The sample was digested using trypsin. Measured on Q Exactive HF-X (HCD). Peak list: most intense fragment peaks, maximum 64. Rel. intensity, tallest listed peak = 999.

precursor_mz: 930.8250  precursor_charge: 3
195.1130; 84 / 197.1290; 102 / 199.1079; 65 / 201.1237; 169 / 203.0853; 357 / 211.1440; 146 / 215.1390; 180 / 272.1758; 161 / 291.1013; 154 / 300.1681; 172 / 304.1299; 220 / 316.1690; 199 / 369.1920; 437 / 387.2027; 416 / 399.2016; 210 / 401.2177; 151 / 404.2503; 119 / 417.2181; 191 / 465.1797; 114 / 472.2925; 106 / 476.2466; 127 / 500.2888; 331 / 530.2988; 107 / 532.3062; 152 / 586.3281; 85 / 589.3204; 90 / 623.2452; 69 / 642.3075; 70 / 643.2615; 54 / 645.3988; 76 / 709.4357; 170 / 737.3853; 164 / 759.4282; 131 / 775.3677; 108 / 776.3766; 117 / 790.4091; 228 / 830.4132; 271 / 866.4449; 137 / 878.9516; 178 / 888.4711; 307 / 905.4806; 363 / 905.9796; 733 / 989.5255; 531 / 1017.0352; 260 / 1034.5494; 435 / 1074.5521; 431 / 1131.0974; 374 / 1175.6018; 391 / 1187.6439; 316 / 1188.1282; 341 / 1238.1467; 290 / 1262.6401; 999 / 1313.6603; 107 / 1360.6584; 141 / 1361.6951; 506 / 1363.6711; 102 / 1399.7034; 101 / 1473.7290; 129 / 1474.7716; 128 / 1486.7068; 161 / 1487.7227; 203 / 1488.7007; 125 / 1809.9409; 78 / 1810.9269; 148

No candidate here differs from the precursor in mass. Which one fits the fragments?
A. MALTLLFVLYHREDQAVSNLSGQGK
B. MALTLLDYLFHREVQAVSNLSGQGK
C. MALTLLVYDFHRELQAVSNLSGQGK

Candidate B, MALTLLDYLFHREVQAVSNLSGQGK. Count of matched b and y ions: 12 for A, 16 for B and 12 for C.

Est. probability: 99%
Annotation:
195.1130: y4++
476.2466: y5
589.3204: y6
790.4091: y8
1187.6439: y12
878.9516: y16++
1017.0352: y18++
1074.5521: y19++
1131.0974: y20++
1238.1467: y22++
203.0853: b2
316.1690: b3
417.2181: b4
530.2988: b5
1034.5494: b9
1474.7716: b12
399.2016: b4-H2O
1313.6603: b24-H2O++